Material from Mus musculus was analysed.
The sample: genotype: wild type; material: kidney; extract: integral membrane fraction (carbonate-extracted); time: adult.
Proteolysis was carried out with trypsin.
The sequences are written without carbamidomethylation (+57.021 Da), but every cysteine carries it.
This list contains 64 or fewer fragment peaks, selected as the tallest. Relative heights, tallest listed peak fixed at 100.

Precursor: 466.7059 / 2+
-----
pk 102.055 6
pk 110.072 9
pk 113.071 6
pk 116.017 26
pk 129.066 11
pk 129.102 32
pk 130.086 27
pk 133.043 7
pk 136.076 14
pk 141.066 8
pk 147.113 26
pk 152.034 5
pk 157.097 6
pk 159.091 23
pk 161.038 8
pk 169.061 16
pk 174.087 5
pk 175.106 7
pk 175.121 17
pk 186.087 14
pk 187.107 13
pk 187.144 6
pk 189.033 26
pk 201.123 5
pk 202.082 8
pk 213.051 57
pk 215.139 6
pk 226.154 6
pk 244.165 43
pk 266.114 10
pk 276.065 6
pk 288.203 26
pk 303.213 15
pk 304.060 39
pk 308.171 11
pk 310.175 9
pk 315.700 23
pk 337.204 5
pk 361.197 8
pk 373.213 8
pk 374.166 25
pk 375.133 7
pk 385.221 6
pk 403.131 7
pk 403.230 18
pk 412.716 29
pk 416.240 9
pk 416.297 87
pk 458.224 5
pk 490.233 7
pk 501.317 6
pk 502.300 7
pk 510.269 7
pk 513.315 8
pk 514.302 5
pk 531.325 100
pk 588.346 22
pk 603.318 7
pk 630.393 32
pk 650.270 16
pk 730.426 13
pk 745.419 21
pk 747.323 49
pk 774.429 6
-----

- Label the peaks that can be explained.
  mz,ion
747.323,y5+
374.166,y5++
159.091,W immonium
175.121,y1+
169.061,b2-NH3+
650.270,y4+
186.087,b2+
266.114,b3-NH3+
361.197,y2+
133.043,C(cam) immonium
102.055,E immonium

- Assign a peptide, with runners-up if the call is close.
  GQPCEWR - 0.98

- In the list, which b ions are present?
  b2.

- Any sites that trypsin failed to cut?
  No missed cleavages.

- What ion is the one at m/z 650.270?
  m/z 650.270 = y4+; the last 4 residues (CEWR), charge 1+.